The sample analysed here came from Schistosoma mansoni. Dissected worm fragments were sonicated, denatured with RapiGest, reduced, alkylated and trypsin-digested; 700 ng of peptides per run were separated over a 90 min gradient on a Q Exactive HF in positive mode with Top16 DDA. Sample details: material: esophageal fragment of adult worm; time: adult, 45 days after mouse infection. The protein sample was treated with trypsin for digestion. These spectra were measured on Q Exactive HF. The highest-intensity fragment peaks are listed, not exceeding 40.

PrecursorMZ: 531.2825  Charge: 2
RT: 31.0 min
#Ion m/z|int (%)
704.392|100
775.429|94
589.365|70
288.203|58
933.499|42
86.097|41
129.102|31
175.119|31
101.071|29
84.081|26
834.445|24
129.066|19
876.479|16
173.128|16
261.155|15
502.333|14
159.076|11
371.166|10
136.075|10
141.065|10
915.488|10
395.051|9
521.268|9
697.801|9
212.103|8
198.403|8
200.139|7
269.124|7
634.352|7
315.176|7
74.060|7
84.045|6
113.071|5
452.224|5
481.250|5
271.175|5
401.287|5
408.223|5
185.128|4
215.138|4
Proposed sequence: GAGTADSTLIR - 0.99
Chemical formula: C43H76N14O17
Calculated mass: 1060.5513 Da
Error: -0.8 ppm
Intensity explained: 72%
Backbone bonds with an ion: 9 of 10
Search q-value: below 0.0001
From protein: Annexin (G4VI63)
Residues: 430-440
Species: Schistosoma mansoni
Marked peaks: 74.060 -> imm(T); 86.097 -> imm(L/I); 101.071 -> a_2; 129.066 -> b_2; 141.065 -> int GT-H2O; 159.076 -> int GT; 175.119 -> y_1; 215.138 -> int TL; 269.124 -> b_4-H2O; 271.175 -> y_2-NH3; 288.203 -> y_2; 401.287 -> y_3; 502.333 -> y_4; 589.365 -> y_5; 704.392 -> y_6; 775.429 -> y_7; 876.479 -> y_8; 915.488 -> y_9-H2O; 933.499 -> y_9